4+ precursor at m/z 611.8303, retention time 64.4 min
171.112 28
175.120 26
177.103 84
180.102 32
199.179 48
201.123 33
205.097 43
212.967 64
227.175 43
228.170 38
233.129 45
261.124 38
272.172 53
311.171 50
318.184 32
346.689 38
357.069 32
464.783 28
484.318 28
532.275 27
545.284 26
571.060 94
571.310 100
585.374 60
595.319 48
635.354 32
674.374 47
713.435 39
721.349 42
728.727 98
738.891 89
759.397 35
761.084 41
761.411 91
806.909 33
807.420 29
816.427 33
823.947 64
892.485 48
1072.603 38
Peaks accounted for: y1 175.120, y2 272.172, y4 484.318, y5 585.374, y9 2+ 464.783, y11 1072.603, y14 2+ 674.374, y15 2+ 738.891, y17 2+ 823.947, y18 2+ 892.485, y18 3+ 595.319, y22 3+ 728.727, y23 3+ 761.084, y23 4+ 571.060, b2 261.124, b14-H2O 2+ 721.349, a2 233.129, internal GI 171.112, internal SL 201.123, internal PSLSLH 635.354, y23 4+ 13C 571.310, y23 3+ 13C 761.411
Peptide matches:
* YPSLSLHGIEGAFSGSGAKTVIPR (confidence 99%)
PTMs: none
Calculated mass: 2443.2860 Da
Explained intensity: 62%
Bonds covered: 12 of 23
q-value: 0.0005
Measured neutral mass: 2443.292 Da
Order not fixed by the main ion series: S3-L6, G8-I9, G11-F13, S14-G15, S16-K19, V21-I22

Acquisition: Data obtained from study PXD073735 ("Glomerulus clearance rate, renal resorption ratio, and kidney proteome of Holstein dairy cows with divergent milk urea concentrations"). Derived from Bos taurus. Sample conditions: strain: German Holstein; material: kidney cortex and medulla; medium: total mixed ration, 15% crude protein. Proteins were digested with trypsin. Instrument of acquisition: Q Exactive HF.